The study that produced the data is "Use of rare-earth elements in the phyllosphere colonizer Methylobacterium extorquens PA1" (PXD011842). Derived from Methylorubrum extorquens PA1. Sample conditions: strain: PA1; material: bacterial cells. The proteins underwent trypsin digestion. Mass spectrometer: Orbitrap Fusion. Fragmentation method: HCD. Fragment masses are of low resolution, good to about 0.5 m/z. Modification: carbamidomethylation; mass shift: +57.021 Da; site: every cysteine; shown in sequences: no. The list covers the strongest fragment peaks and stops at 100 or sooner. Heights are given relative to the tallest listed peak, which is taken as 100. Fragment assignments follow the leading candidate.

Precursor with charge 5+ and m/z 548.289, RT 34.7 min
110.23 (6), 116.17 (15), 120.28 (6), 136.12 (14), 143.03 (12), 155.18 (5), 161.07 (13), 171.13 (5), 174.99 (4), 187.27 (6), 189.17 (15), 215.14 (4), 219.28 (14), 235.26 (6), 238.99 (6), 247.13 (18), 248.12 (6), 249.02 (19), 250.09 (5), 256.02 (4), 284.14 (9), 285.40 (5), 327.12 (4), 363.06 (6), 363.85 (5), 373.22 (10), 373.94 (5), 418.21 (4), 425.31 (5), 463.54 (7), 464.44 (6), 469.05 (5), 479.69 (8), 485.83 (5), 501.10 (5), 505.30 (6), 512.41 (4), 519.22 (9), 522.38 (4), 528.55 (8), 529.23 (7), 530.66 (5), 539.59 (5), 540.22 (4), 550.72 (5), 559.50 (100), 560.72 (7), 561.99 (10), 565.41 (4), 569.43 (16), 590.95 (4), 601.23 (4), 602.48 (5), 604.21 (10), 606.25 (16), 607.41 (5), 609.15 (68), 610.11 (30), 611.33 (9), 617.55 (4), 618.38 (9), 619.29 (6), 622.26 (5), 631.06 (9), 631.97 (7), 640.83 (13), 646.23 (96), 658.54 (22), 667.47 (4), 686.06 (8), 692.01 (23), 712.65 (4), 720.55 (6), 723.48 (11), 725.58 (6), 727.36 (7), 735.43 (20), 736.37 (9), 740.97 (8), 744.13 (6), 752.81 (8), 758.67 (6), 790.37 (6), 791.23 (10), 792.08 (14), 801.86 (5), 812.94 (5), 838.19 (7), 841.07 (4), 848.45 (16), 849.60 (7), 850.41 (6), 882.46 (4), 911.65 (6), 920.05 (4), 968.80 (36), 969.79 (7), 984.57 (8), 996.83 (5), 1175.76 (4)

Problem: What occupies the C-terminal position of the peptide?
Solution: Arginine [R].

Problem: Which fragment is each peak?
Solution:
- y1, 174.99
- y10^2, 559.50
- y11^2, 609.15
- y12^2, 658.54
- y14^2, 791.23
- y15^2, 841.07
- y17^2, 920.05
- y18^2, 968.80
- y18^3, 646.23
- y19^3, 692.01
- b2, 189.17
- b3-H2O, 284.14
- a2, 161.07
- Imm-Y, 136.12

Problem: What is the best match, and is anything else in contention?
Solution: STLYVTHPSAVEHVVPTGHPERPAR - 99%

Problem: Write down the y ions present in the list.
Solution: y1, y10, y11, y12, y14, y15, y17, y18 and y19.

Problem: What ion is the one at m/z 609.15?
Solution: At m/z 609.15 the ion is y11^2, which denotes the last 11 residues (VPTGHPERPAR), charge 2+.